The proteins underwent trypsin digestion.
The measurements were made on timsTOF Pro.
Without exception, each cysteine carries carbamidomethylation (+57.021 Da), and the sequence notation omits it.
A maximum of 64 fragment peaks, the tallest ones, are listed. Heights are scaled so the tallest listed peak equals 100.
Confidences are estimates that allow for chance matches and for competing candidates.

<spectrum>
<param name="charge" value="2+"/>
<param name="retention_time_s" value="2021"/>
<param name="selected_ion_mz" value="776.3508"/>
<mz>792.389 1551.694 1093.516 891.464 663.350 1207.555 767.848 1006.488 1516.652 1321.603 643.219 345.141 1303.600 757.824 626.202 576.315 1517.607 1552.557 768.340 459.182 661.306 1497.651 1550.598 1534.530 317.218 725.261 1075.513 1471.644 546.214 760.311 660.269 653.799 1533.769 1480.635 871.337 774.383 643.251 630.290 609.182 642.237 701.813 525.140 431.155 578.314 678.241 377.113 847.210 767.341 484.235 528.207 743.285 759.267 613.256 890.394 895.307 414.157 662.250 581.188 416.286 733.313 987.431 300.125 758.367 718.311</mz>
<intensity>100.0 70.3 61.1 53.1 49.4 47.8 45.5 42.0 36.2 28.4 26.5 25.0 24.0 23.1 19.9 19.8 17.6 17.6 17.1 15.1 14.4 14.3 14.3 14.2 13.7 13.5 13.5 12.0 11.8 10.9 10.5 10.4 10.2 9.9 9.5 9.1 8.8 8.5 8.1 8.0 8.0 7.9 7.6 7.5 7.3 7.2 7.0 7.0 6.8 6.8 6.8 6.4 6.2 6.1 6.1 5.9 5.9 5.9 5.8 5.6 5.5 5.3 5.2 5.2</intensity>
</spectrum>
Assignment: TENNSDVESCVLGK
Conf.: near certain
Modified residues: only the fixed ones; Calculated monoisotopic mass: 1550.6883 Da; Bond coverage: 10 of 13; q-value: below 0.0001; Observed mass: 1550.687 Da; Residues whose order the peaks leave open: T1-E2, L12-K14
Identified fragments:
792.389 y7
1551.694 p
1093.516 y10
891.464 y8
663.350 y6
1207.555 y11
1006.488 y9
1321.603 y12
345.141 b3
1303.600 y12-H2O
576.315 y5
459.182 b4
661.306 y12^2+
317.218 y3
1075.513 y10-H2O
546.214 b5
760.311 b7
871.337 b8-H2O
774.383 y7-H2O
431.155 int(NNSD)
377.113 int(ESC)
767.341 p-H2O^2+
528.207 b5-H2O
743.285 b7-NH3
416.286 y4